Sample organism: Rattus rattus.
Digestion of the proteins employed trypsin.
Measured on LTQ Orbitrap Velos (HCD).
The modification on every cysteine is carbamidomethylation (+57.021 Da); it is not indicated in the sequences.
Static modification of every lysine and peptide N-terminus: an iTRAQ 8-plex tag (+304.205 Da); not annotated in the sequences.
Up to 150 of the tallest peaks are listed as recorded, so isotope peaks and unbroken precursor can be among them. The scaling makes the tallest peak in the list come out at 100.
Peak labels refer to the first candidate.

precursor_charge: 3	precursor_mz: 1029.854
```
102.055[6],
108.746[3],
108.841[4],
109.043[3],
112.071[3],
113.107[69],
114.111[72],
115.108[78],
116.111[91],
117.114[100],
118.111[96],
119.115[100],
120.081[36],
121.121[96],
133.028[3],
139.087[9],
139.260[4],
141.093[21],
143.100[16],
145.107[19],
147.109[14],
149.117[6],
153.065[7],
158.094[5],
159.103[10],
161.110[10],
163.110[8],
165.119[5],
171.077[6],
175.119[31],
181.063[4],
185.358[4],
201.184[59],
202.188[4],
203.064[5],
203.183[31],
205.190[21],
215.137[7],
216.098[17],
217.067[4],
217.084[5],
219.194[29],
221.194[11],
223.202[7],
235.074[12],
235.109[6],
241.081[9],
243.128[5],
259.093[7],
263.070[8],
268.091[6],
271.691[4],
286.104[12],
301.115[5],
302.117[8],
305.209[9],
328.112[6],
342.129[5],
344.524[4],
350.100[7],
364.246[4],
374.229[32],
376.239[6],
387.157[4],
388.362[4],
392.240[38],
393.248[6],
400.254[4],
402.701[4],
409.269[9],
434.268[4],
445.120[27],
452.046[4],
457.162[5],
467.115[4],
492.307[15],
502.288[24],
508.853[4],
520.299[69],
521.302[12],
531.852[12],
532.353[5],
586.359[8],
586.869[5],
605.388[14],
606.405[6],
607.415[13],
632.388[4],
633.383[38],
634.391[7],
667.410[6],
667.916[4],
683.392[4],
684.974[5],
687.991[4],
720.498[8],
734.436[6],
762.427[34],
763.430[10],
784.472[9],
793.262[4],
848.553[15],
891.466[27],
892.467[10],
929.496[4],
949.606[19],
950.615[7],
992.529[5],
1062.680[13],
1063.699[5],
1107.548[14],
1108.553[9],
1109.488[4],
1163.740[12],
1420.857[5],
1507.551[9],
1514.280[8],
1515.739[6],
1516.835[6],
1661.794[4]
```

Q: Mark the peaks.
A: immonium E at 102.055; tag reporter at 113.107; tag reporter at 114.111; tag reporter at 115.108; tag reporter at 116.111; tag reporter at 117.114; tag reporter at 118.111; tag reporter at 119.115; tag reporter at 121.121; y(1)-NH3 at 158.094; y(1) at 175.119; intact tag at 305.209; DSM(ox) internal at 350.100; a(1) at 364.246; b(1) at 392.240; b(1) 13C at 393.248; a(2) at 492.307; b(2)-H2O at 502.288; b(2) at 520.299; b(2) 13C at 521.302; y(6)(2+) at 531.852; y(6)(2+) 13C at 532.353; a(3) at 605.388; y(2) at 607.415; b(3) at 633.383; b(3) 13C at 634.391; y(3) at 720.498; a(4) at 734.436; b(4) at 762.427; b(4) 13C at 763.430; y(4) at 848.553; b(5) at 891.466; b(5) 13C at 892.467; y(5) at 949.606; y(5) 13C at 950.615; b(6) at 992.529; y(6) at 1062.680; y(6) 13C at 1063.699; b(7) at 1107.548; b(7) 13C at 1108.553; y(7) at 1163.740

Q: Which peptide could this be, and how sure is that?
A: SQIEETDSM(ox)DFSSM(ox)TLTQIKR [99%]

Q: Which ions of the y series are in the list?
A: y1, y2, y3, y4, y5, y6 and y7.

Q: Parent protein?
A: Huntingtin interacting protein 1 (Hip1, A0ABK0LGQ7, Rattus norvegicus), residues 970 to 990; number of other genes with the same peptide: 1.

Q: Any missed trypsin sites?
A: The chain stayed uncut after K20, which makes 1.

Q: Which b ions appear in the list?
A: b1, b2, b3, b4, b5, b6 and b7.